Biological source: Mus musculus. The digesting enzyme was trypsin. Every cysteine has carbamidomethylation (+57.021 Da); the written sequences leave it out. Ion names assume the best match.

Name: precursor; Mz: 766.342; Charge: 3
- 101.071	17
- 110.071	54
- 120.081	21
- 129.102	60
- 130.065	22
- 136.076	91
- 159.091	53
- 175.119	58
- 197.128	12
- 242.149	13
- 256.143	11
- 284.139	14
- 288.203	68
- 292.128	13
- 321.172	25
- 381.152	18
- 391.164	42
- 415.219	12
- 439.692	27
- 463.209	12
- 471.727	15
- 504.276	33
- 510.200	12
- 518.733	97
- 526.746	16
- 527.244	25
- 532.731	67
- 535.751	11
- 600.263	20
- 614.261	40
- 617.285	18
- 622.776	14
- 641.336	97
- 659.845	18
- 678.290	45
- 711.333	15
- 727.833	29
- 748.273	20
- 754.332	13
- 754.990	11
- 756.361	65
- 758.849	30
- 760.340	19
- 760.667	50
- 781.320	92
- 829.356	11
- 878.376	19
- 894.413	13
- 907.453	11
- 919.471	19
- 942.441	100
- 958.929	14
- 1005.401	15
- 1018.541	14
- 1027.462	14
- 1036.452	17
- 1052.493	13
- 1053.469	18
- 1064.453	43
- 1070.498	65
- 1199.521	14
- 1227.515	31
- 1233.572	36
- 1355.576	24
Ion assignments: 942.441 is y7, 641.336 is y5, 781.320 is b6, 136.076 is imm Y, 288.203 is y2, 532.731 is b8^2+, 1070.498 is y8, 756.361 is y6, 175.119 is y1, 110.071 is imm H, 159.091 is imm W, 760.667 is p-NH3^3+, 678.290 is b10^2+, 1064.453 is b8, 391.164 is b6^2+, 614.261 is b9^2+, 1233.572 is y9, 504.276 is y4, 1227.515 is b9, 758.849 is y11^2+, 439.692 is b7^2+, 321.172 is y5^2+, 527.244 is y8-NH3^2+, 1355.576 is b10, 760.340 is p-H2O^3+, 878.376 is b7, 1053.469 is y8-NH3, 381.152 is b3, 617.285 is y9^2+, 1036.452 is a8, 101.071 is imm Q, 526.746 is y8-H2O^2+, 471.727 is y7^2+, 1005.401 is b15^2+, 1199.521 is a9, 284.139 is int(PW), 958.929 is y14^2+, 1027.462 is y15^2+, 1052.493 is y8-H2O, 894.413 is y13^2+, 292.128 is int(YQ), 463.209 is y7-NH3^2+, 510.200 is b4, 535.751 is y8^2+, 256.143 is int(PW-CO)
Ranking:
* (fo)-SQHERDPWYQWDHSELR, 0.55
* S(fo)QHERDPWYQWDHSELR, 0.35
Precursor neutral mass: 2296.004 Da